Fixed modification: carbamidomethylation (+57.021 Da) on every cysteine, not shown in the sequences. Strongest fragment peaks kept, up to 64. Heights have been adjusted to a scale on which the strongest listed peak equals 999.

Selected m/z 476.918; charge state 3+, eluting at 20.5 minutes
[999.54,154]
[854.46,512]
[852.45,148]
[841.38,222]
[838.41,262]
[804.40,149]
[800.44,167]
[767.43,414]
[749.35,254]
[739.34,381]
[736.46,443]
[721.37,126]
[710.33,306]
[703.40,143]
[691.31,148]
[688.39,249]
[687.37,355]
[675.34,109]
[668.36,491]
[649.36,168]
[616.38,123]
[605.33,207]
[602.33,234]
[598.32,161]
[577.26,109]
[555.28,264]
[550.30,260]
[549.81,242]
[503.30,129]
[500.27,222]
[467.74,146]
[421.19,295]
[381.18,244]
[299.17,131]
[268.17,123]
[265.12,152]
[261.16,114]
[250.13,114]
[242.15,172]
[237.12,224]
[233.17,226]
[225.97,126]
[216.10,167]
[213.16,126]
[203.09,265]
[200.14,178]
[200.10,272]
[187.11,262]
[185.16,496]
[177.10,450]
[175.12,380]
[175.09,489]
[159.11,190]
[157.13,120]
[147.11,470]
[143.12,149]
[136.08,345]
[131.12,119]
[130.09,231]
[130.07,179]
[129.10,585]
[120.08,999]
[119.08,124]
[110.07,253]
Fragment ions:
147.11 → y1 +K
550.30 → y4 +FQQ
800.44 → y6 +IH
999.54 → y8 +AQ
500.27 → y8(2+)
549.81 → y9(2+) +V
649.36 → y11(2+) +AQ
203.09 → b2 +MA
129.10 → y1-H2O
130.09 → y1-NH3
605.33 → y10-NH3(2+)
175.09 → a2
299.17 → int(AQV)
110.07 → Imm-H
120.08 → Imm-F
Assignment: MAQVAQIHFQQK - 0.99
PTMs: none
Elemental formula: C63H101N19O17S
Theoretical neutral mass: 1427.7344 Da
Share of listed intensity explained: 30%
Bond coverage: 7 of 11
Neutral mass: 1427.732 Da
Order not fixed by the main ion series: A5-Q6, I7-H8, F9-Q11

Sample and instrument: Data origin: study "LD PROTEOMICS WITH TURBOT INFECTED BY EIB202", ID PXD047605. Organism: Scophthalmus maximus. Turbot were injected intraperitoneally with PBS, live Edwardsiella piscicida EIB202, or inactivated EIB202 to test how immune stimulation changes the liver lipid droplet proteome. Liver lipid droplets were isolated 48 hours after injection and analysed by label-free quantitative proteomics. Sample conditions: material: liver lipid droplets; time: 48 hours post-injection; treatment: PBS injection (control). Proteolysis was carried out with trypsin. Run on Q Exactive HF, fragmented with HCD.